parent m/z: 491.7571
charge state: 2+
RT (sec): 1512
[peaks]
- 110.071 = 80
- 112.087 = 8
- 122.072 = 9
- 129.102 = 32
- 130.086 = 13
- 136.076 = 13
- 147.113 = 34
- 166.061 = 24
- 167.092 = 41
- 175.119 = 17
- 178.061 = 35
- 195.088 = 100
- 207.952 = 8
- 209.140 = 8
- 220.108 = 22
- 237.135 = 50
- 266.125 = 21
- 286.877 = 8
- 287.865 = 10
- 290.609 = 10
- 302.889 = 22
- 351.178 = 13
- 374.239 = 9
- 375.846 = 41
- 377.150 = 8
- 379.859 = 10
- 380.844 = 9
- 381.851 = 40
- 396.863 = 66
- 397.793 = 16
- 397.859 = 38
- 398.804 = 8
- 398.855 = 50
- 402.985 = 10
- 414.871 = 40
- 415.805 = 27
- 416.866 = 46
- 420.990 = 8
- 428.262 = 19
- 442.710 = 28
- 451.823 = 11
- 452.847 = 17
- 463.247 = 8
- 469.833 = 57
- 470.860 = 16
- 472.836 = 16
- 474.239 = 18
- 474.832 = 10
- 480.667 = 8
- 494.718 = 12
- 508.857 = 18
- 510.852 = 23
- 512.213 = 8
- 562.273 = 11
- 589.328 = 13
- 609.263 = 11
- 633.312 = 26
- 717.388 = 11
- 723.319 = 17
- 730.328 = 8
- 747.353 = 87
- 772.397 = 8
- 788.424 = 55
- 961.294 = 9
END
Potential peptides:
#1 GHAQSQNLK (99%)
Modifications: none | Mass error: +0.5 ppm | Cleavages seen: 7 of 8 | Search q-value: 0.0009 | Taxon: Dehalobacter restrictus | Residues the ladder does not order: S5-Q6
Fragment matches:
| m/z | ion |
|---|---|
| 110.071 | immonium H |
| 129.102 | y1-H2O+ |
| 130.086 | y1-NH3+ |
| 147.113 | y1+ |
| 167.092 | a2+ |
| 195.088 | b2+ |
| 266.125 | b3+ |
| 374.239 | y3+ |
| 463.247 | y8++ |
| 589.328 | y5+ |
| 717.388 | y6+ |
| 723.319 | b7+ |
| 788.424 | y7+ |

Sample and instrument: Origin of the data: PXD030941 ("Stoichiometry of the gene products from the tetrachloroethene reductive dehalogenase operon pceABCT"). Species of origin: Dehalobacter restrictus. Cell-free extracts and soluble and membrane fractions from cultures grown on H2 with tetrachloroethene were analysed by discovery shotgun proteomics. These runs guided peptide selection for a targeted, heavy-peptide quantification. Protease used: trypsin. Tandem mass spectra were obtained on Orbitrap Exploris 480 by means of HCD fragmentation.